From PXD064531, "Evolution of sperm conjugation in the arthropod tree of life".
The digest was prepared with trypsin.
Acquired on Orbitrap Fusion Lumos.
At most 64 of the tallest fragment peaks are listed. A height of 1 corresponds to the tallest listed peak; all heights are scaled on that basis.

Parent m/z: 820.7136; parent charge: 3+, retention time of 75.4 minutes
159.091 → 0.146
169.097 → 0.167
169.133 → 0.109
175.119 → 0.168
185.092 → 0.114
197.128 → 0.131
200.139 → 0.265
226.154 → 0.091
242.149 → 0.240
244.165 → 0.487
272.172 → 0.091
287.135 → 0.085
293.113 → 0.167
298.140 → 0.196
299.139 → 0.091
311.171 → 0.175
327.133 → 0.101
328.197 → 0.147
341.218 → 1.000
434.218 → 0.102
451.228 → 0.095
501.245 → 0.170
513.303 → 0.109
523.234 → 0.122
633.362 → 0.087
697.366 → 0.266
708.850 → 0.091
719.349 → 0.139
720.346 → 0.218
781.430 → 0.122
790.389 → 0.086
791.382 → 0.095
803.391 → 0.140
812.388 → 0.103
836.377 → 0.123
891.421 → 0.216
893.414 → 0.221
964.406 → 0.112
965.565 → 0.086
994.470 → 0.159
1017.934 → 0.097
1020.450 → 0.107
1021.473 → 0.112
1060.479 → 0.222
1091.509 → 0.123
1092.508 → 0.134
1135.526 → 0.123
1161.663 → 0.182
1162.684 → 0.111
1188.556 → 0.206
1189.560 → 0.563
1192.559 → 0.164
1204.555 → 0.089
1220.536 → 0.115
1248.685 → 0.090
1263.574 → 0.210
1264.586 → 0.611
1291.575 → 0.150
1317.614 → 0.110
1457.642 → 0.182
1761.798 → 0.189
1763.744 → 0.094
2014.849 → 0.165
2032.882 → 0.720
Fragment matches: {"y1": 175.119, "b2": 242.149, "b3": 341.218, "y3": 434.218, "y8": 893.414, "b11-H2O": 1189.560, "y13": 1457.642, "y18": 2032.882}
Assignment: IQVSPPDEHGFC(cam)SLGTSVDC(cam)VR
Estimated probability: 0.75
Alternative assignments: other (0.25)
Observed mass: 2459.119 Da